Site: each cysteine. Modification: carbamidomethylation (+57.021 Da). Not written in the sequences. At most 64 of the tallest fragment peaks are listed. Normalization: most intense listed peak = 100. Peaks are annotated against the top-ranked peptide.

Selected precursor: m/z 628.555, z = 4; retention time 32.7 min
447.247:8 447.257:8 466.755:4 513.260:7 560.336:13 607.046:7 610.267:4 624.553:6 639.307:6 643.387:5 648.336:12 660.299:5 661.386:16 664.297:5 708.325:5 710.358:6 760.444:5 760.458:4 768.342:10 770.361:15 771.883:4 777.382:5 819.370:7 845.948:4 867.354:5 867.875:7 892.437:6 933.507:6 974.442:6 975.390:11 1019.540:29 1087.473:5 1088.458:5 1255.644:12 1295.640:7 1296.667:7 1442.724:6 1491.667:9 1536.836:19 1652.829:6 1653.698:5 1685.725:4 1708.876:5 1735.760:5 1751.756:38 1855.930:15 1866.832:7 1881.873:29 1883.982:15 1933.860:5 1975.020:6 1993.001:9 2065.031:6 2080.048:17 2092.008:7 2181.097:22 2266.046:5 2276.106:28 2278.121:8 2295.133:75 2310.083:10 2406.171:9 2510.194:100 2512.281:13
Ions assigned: 447.257 (y4); 560.336 (y5); 661.386 (y6); 760.458 (y7); 466.755 (y9 2+); 1019.540 (y10); 1295.640 (y12); 648.336 (y12 2+); 1536.836 (y14); 1708.876 (y16); 1855.930 (y17); 1993.001 (y18); 2080.048 (y19); 2181.097 (y20); 2295.133 (y21); 975.390 (b9); 1088.458 (b10); 1751.756 (b16); 643.387 (y6-H2O); 845.948 (y16-H2O 2+); 1975.020 (y18-H2O); 2278.121 (y21-NH3); 2406.171 (y22-H2O); 867.875 (b16-NH3 2+); 1933.860 (b18-H2O)
First choice: SENTSHFGDIKFESGDVTIKDGK
Reliability: 99%
Not ruled out: none found
Calculated mass: 2510.1925 Da
Bond coverage: 15 of 22
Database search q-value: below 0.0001
Residues the ladder does not order: S1-E2, G8-D9, F12-E13, G15-D16, K20-K23

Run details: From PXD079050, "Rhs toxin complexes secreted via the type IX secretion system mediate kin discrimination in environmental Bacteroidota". Source organism: Chryseobacterium nematophagum. Sample details: material: culture supernatant (secreted proteins); time: overnight culture; extract: TCA precipitation. Digest: trypsin. Instrument for these spectra: timsTOF HT.